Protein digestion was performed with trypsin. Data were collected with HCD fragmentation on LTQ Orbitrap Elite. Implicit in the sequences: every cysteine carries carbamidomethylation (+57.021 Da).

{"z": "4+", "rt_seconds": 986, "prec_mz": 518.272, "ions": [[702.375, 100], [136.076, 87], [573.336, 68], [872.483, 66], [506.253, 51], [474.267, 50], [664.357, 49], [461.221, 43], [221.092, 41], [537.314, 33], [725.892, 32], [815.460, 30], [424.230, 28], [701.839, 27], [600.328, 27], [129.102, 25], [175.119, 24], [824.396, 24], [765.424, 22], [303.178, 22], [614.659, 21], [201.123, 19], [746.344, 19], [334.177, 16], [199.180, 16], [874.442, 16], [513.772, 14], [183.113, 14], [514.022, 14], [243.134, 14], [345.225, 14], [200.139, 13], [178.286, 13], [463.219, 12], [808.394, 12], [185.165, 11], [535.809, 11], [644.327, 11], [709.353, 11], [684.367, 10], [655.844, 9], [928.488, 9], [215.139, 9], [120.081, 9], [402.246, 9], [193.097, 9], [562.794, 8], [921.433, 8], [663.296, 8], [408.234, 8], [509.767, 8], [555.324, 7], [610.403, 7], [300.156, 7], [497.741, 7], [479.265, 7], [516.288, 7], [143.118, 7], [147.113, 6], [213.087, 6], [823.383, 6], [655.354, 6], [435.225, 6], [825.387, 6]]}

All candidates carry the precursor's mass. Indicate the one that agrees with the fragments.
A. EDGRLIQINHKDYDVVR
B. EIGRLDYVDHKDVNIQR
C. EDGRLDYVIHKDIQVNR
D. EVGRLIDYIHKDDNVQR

D fits best. b and y ions that find a matching peak: 2 for A, 7 for B, 3 for C and 12 for D.

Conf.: 99%
Annotation: Imm-Y 136.076, y8^2 506.253, b5-H2O 537.314, b4-H2O 424.230, y11^2 701.839, y1 175.119, b7-H2O 765.424, y2 303.178, y15^3 614.659, a2 201.123, y6 746.344, y7 874.442, precursor-H2O^4 513.772, precursor-NH3^4 514.022, y10^2 644.327, b8-H2O 928.488, y3 402.246, y9^2 562.794, b5 555.324, y8-NH3^2 497.741, y4 516.288